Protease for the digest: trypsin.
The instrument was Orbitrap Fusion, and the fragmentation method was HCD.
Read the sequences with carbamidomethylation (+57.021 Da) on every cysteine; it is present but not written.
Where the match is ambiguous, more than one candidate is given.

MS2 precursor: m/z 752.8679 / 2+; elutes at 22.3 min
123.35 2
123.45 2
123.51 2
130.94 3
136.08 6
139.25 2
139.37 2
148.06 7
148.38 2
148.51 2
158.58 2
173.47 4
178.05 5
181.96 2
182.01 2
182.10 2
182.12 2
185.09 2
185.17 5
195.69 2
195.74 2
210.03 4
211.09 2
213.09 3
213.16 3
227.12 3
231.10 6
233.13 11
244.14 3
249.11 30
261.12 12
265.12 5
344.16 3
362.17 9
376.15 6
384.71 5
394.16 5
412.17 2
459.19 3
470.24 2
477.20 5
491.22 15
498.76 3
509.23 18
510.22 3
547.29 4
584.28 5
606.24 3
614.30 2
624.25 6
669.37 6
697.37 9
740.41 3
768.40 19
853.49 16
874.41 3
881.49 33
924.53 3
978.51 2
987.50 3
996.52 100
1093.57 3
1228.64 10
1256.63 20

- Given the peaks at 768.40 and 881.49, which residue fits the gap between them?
  The gap is 113.09, which matches leucine or isoleucine (L/I), residue mass 113.08.

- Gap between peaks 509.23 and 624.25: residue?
  The gap comes to 115.02. The residue that fits is aspartate (D), residue mass 115.03.

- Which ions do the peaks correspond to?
  * 148.06 = y1 +E
* 249.11 = y2 +T
* 412.17 = y3 +Y
* 509.23 = y4 +P
* 624.25 = y5 +D
* 244.14 = b2 +SR
* 470.24 = b4 +PE
* 584.28 = b5 +N
* 697.37 = b6 +I
* 768.40 = b7 +A
* 384.71 = b7(2+)
* 881.49 = b8 +I
* 996.52 = b9 +D
* 498.76 = b9(2+)
* 1093.57 = b10 +P
* 547.29 = b10(2+)
* 1256.63 = b11 +Y
* 231.10 = y2-H2O
* 394.16 = y3-H2O
* 491.22 = y4-H2O
* 606.24 = y5-H2O
* 227.12 = b2-NH3
* 978.51 = b9-H2O
* 669.37 = a6
* 740.41 = a7
* 853.49 = a8
* 1228.64 = a11
* 185.09 = internal-DP-CO
* 213.09 = internal-DP
* 233.13 = internal-PY-CO
* 261.12 = internal-PY
* 265.12 = internal-YT
* 344.16 = internal-PYT-H2O
* 362.17 = internal-PYT
* 376.15 = internal-DPY
* 477.20 = internal-DPYT
* 136.08 = Imm-Y

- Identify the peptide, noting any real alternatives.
  SRPENIAIDPYTE
P(correct): 0.99

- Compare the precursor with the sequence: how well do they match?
  Calculation gives m/z 752.8675, hence an error of +0.5 ppm.

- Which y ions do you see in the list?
  y1, y2, y3, y4 and y5.

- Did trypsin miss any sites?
  Zero.

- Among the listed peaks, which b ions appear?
  b2, b4, b5, b6, b7, b8, b9, b10 and b11.